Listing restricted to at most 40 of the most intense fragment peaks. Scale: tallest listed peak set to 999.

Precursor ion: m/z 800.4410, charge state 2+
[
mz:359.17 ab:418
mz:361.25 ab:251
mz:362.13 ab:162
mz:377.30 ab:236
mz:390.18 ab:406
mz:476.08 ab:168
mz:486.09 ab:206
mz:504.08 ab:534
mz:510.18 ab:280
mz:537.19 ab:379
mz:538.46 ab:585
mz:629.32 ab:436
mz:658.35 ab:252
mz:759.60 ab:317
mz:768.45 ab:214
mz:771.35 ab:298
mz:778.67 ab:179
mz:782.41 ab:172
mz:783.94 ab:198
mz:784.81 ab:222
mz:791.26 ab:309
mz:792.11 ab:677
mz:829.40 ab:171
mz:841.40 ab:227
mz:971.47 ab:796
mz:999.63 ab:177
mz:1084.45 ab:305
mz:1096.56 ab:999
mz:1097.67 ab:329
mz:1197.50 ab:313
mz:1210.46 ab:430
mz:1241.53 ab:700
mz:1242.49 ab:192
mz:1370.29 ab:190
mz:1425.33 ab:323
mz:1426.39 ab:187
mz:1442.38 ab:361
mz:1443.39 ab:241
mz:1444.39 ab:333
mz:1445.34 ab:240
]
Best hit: (tmt)-C(cam)NPGLAEIIVER
Est. probability: 99%
Other contenders: nothing close
Chemical formula: C66[13C]4H119N18[15N]O21S; Monoisotopic mass: 1598.8653 Da; Mass error: +1.3 ppm; Explained intensity: 46%; Cleavages seen: 8 of 11; Protein match: Glycogen phosphorylase, brain form (Pygb, Q8CI94); Taxon: Mus musculus; Cleavage: one end was not made by the enzyme; Stretches of unproven order: A6-E7, V10-R12
Peak identities:
| m/z | ion |
|---|---|
| 1096.56 | y10 |
| 971.47 | b7 |
| 504.08 | b2 |
| 629.32 | y5 |
| 1210.46 | y11 |
| 390.18 | b1 |
| 1097.67 | y10 isotope |
| 1197.50 | b9 |
| 791.26 | precursor-H2O++ |
| 1084.45 | b8 |
| 771.35 | b5 |
| 658.35 | b4 |
| 486.09 | b2-H2O |
| 999.63 | y9 |
| 829.40 | y7 |
| 476.08 | a2 |

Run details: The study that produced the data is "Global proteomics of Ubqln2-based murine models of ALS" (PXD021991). The study's record names Homo sapiens and Mus musculus. Urea lysis, reduction/alkylation, methanol-chloroform precipitation, LysC/trypsin digestion, TMT10-plex labelling, basic-pH reversed-phase fractionation (12 fractions), nanoLC C18 with SPS-MS3 on an Orbitrap Fusion. The sample: material: hippocampus; tmt channels: Ubqln2 knockout and wild type littermates mixed; method: TMT10-plex SPS-MS3, Orbitrap Fusion; fraction: 1. Proteolytic enzyme: trypsin. The method of fragmentation was CID. MS2 resolution: low (0.5 m/z tolerance).